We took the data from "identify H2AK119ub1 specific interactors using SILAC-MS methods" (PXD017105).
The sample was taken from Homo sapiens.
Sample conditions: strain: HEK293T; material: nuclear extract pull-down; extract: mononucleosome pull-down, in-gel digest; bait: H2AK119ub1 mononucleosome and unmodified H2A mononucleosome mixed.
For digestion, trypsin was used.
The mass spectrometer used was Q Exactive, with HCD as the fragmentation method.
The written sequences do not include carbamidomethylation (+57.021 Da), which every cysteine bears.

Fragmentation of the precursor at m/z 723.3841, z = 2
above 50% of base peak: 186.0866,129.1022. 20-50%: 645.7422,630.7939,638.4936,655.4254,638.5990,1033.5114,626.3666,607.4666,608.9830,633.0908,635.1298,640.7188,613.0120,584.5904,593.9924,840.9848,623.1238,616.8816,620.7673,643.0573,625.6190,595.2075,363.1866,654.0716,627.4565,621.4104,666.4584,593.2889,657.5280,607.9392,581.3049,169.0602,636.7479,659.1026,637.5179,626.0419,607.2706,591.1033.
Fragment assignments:
363.19,y3+ +SEK
1033.51,y9+
581.30,y10++ +K
186.09,b2+ +GQ
129.10,y1-H2O+
169.06,b2-NH3+
Sequence: GQVKEEGINKSEK [strong]
Monoisotopic mass: 1444.7522 Da | Error: +1.0 ppm | Bond coverage: 4 of 12 | Source protein: Poly [ADP-ribose] polymerase 1 (PARP1, P09874) | Position in protein: 509-521 | Stretches of unproven order: G1-Q2, E5-K10, S11-K13